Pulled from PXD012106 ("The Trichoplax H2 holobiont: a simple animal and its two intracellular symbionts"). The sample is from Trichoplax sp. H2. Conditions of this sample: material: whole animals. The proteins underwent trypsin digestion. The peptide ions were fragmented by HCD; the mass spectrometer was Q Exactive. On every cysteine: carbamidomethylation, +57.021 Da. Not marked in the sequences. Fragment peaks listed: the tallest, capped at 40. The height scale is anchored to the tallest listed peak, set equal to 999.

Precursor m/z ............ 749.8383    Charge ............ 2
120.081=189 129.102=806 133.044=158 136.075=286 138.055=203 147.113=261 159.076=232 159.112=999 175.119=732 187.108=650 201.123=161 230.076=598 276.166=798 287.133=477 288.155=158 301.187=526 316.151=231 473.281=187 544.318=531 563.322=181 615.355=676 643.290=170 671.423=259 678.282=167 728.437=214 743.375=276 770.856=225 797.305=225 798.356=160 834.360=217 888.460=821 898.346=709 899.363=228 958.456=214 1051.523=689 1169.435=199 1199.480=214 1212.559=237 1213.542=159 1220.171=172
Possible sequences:
1. SVLDSVTGDM[Oxidation]SDTR	0.90
Modified residues: oxidation on M10
Error: +0.2 ppm
Share of listed intensity explained: 34%
Backbone bonds with an ion: 6 of 13
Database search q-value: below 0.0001
From protein: Splicing factor 3B subunit 3 (TRIADDRAFT_49802, B3RJF1)
Neutral mass: 1497.662 Da
Explained peaks: 159.112 (a2); 175.119 (y1); 187.108 (b2); 276.166 (y2); 288.155 (internal SVT); 316.151 (internal LDS); 797.305 (y7); 834.360 (y8-CH4SO); 898.346 (y8); 1199.480 (y11)